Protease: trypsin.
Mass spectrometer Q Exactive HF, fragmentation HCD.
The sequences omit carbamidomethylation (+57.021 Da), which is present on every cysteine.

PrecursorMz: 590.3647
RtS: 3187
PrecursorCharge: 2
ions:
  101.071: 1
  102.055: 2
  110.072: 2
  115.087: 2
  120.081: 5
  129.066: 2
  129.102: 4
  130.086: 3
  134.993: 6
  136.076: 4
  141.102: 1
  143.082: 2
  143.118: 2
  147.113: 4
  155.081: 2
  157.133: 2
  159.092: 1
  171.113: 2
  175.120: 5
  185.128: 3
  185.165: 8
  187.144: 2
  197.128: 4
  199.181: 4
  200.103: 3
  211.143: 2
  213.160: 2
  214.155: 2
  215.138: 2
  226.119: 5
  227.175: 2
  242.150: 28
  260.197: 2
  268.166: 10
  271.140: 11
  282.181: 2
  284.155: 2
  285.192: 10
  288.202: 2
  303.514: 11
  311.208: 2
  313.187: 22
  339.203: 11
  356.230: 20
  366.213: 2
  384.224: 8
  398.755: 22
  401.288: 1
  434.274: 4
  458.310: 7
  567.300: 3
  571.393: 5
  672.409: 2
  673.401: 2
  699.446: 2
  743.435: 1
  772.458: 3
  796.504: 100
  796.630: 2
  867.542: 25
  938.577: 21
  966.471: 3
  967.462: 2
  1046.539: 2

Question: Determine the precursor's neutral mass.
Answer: The calculation (m/z − 1.00728) × 2 returns 1178.715 Da.

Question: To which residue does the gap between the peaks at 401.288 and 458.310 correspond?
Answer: Subtraction gives 57.022, which matches the residue mass of glycine (G) (57.021).

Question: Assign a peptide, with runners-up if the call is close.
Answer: AGLAAPQIGILR
P(correct): 99%
Close rivals: none found

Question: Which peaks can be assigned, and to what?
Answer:
a2: 101.071
int. AA-CO: 115.087
b2: 129.066
int. AA: 143.082
int. GL-CO: 143.118
int. LA-CO: 157.133
int. GL: 171.113
y1: 175.120
int. LA: 185.128
int. IL-CO: 199.181
a3: 214.155
int. PQ: 226.119
int. IL: 227.175
b3: 242.150
a4: 285.192
y2: 288.202
b4: 313.187
int. PQI: 339.203
a5: 356.230
b5-H2O: 366.213
b5: 384.224
y7²⁺: 398.755
y3: 401.288
y8²⁺: 434.274
y4: 458.310
y5: 571.393
y6: 699.446
y7: 796.504
y8: 867.542
y9: 938.577

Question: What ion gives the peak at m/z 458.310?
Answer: Peak m/z 458.310 -> y4: the last 4 residues (GILR), charge 1+.

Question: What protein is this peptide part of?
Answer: Peptide deformylase (def, A0ABT6TLH8, Cohnella hashimotonis), residues 46 to 57.